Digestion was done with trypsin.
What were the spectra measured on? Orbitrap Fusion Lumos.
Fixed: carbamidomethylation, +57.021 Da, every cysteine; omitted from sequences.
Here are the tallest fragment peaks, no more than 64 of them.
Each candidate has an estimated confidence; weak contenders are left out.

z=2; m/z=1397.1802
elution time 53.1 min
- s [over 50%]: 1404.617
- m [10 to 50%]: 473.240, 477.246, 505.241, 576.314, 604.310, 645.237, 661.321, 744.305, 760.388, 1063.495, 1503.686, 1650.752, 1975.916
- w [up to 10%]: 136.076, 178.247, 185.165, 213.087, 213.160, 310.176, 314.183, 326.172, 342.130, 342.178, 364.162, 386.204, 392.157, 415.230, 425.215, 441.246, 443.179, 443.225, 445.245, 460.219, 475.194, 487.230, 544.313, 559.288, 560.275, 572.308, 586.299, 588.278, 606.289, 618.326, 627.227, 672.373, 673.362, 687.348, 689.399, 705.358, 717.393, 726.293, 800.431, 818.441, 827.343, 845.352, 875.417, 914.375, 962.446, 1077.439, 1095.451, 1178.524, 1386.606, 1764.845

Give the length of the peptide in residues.
Length: 26 residues.

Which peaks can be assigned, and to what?
- y2, 310.176
- y3, 473.240
- y4, 560.275
- y5, 661.321
- y6, 760.388
- y7, 875.417
- y8, 962.446
- y9, 1063.495
- y10, 1178.524
- y12, 1404.617
- y13, 1503.686
- y14, 1650.752
- y17, 1975.916
- b2, 213.160
- b7, 604.310
- b8, 717.393
- b9, 818.441
- y12-H2O, 1386.606
- b4-H2O, 415.230
- b7-H2O, 586.299
- b9-H2O, 800.431
- a2, 185.165
- a7, 576.314
- a8, 689.399
- internal PD, 213.087
- internal PDI, 326.172
- internal PED, 342.130
- internal PEDT, 443.179
- internal PDIFV, 572.308
- internal PEDTSD, 645.237
- Y immonium, 136.076

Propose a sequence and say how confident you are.
LVYGGGGITPDIFVPEDTSDVTSYYK 99%

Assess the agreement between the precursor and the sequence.
Theoretical m/z = 1397.1789, thus error = +0.9 ppm.